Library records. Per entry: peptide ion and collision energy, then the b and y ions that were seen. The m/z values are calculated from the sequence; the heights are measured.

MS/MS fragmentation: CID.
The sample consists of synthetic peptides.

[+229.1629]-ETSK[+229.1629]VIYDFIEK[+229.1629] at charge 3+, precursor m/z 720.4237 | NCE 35
(359.2128,3) <b1+>
(376.2757,16) <y1+>
(452.7788,5) <b4++>
(460.2605,1) <b2+>
(502.3130,13) <b5++>
(505.3183,13) <y2+>
(547.2925,2) <b3+>
(558.8551,15) <b6++>
(578.8262,1) <y7++>
(618.4024,13) <y3+>
(628.3604,3) <y8++>
(640.3867,16) <b7++>
(697.9002,100) <b8++>
(765.4708,30) <y4+>
(771.4344,21) <b9++>
(806.9894,1) <y9++>
(827.9764,13) <b10++>
(850.5054,4) <y10++>
(880.4977,9) <y5+>
(892.4977,11) <b11++>
(901.0292,4) <y11++>
(1003.6188,27) <b5+>
(1043.5610,10) <y6+>
(1156.6451,4) <y7+>
(1394.7932,1) <b8+>

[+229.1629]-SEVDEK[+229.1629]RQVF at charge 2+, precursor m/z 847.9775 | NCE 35
(317.2022,5) <b1+>
(446.2448,14) <b2+>
(453.7898,7) <y5++>
(518.3110,28) <y6++>
(545.3132,7) <b3+>
(549.3143,4) <y4+>
(573.8240,2) <b6++>
(575.8245,4) <y7++>
(625.3588,17) <y8++>
(651.8745,17) <b7++>
(660.3402,100) <b4+>
(689.8801,3) <y9++>
(715.9038,35) <b8++>
(765.4380,63) <b9++>
(789.3828,35) <b5+>
(906.5723,48) <y5+>
(1035.6149,78) <y6+>
(1146.6406,4) <b6+>
(1150.6418,9) <y7+>
(1249.7102,10) <y8+>
(1378.7528,4) <y9+>

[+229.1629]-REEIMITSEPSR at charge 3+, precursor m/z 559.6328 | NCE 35
(175.1190,9) <y1+>
(193.6393,2) <b1++>
(244.6268,7) <y4++>
(258.1606,8) <b2++>
(322.6819,38) <b3++>
(359.2037,90) <y3+>
(379.2239,15) <b4++>
(386.2713,2) <b1+>
(444.7442,68) <b5++>
(488.2463,12) <y4+>
(501.2862,50) <b6++>
(515.3139,4) <b2+>
(551.8101,18) <b7++>
(575.2784,33) <y5+>
(581.7922,3) <y10++>
(595.3260,20) <b8++>
(644.3565,6) <b3+>
(646.3135,20) <y11++>
(659.8474,100) <b9++>
(676.3260,68) <y6+>
(708.3737,6) <b10++>
(751.8898,28) <b11++>
(757.4406,7) <b4+>
(789.4101,26) <y7+>
(888.4811,14) <b5+>
(920.4506,10) <y8+>
(1001.5651,5) <b6+>
(1033.5347,11) <y9+>
(1102.6128,1) <b7+>
(1162.5773,3) <y10+>
(1318.6874,2) <b9+>

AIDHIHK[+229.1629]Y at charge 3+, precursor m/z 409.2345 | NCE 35
(182.0812,3) <y1+>
(185.1284,6) <b2+>
(300.1554,2) <b3+>
(338.7026,2) <y3++>
(344.1823,11) <b6++>
(395.2447,10) <y4++>
(437.2143,2) <b4+>
(463.7741,10) <y5++>
(521.2876,100) <y6++>
(522.8112,20) <b7++>
(539.3391,6) <y2+>
(577.8296,5) <y7++>
(676.3979,4) <y3+>
(789.4821,1) <y4+>

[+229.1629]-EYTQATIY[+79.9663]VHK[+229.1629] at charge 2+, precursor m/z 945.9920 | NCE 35
(359.2128,41) <b1+>
(376.2757,88) <y1+>
(513.3347,80) <y2+>
(522.2761,36) <b2+>
(535.2859,2) <y6++>
(570.8044,2) <y7++>
(612.4031,41) <y3+>
(623.3238,34) <b3+>
(685.3575,11) <y9++>
(751.3824,91) <b4+>
(758.3577,24) <b10++>
(766.8892,7) <y10++>
(822.4195,100) <b5+>
(855.4327,79) <y4+>
(923.4672,97) <b6+>
(968.5168,25) <y5+>
(1036.5513,44) <b7+>
(1069.5645,87) <y6+>
(1140.6016,52) <y7+>
(1268.6602,2) <y8+>
(1279.5809,23) <b8+>
(1369.7079,25) <y9+>
(1378.6493,29) <b9+>
(1515.7083,42) <b10+>
(1532.7711,23) <y10+>

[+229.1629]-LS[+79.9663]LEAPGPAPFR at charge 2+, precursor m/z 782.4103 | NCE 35
(343.2543,19) <b1+>
(419.2401,14) <y3+>
(490.2773,2) <y4+>
(510.2526,9) <b2+>
(527.7877,2) <y10++>
(587.3300,9) <y5+>
(611.2868,2) <y11++>
(623.3367,4) <b3+>
(644.3515,9) <y6+>
(741.4042,100) <y7+>
(752.3793,45) <b4+>
(812.4413,95) <y8+>
(823.4164,49) <b5+>
(920.4692,1) <b6+>
(941.4839,31) <y9+>
(977.4906,4) <b7+>
(1054.5680,56) <y10+>
(1145.5806,10) <b9+>
(1221.5664,4) <y11+>
(1389.7017,3) <b11+>

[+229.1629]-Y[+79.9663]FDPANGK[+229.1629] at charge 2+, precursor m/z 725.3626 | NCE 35
(376.2757,3) <y1+>
(433.2972,12) <y2+>
(473.1999,6) <b1+>
(547.3401,5) <y3+>
(620.2683,4) <b2+>
(715.4300,73) <y5+>
(735.2952,100) <b3+>
(830.4570,2) <y6+>
(903.3851,3) <b5+>
(977.5254,4) <y7+>
(1017.4280,5) <b6+>
(1074.4495,2) <b7+>

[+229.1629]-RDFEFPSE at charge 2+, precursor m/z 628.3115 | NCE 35
(235.0925,17) <y2+>
(332.1452,98) <y3+>
(386.2713,8) <b1+>
(389.2083,73) <b4++>
(462.7425,56) <b5++>
(479.2137,48) <y4+>
(501.2982,65) <b2+>
(511.2689,48) <b6++>
(554.7849,65) <b7++>
(608.2562,3) <y5+>
(648.3667,12) <b3+>
(755.3246,15) <y6+>
(777.4092,73) <b4+>
(924.4777,100) <b5+>
(1108.5625,4) <b7+>

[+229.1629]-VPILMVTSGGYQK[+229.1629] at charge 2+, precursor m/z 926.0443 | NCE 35
(329.2386,30) <b1+>
(376.2757,33) <y1+>
(426.2914,1) <b2+>
(504.3343,7) <y2+>
(539.3754,9) <b3+>
(600.3182,1) <y9++>
(652.4595,12) <b4+>
(656.8602,2) <y10++>
(667.3976,5) <y3+>
(713.4023,1) <y11++>
(724.4191,8) <y4+>
(761.9286,10) <y12++>
(781.4406,18) <y5+>
(783.5000,17) <b5+>
(868.4726,19) <y6+>
(882.5684,21) <b6+>
(969.5203,32) <y7+>
(983.6161,11) <b7+>
(1068.5887,17) <y8+>
(1070.6481,4) <b8+>
(1127.6696,2) <b9+>
(1184.6910,2) <b10+>
(1199.6292,18) <y9+>
(1312.7133,11) <y10+>
(1347.7544,6) <b11+>
(1425.7974,2) <y11+>
(1475.8130,12) <b12+>
(1522.8501,100) <y12+>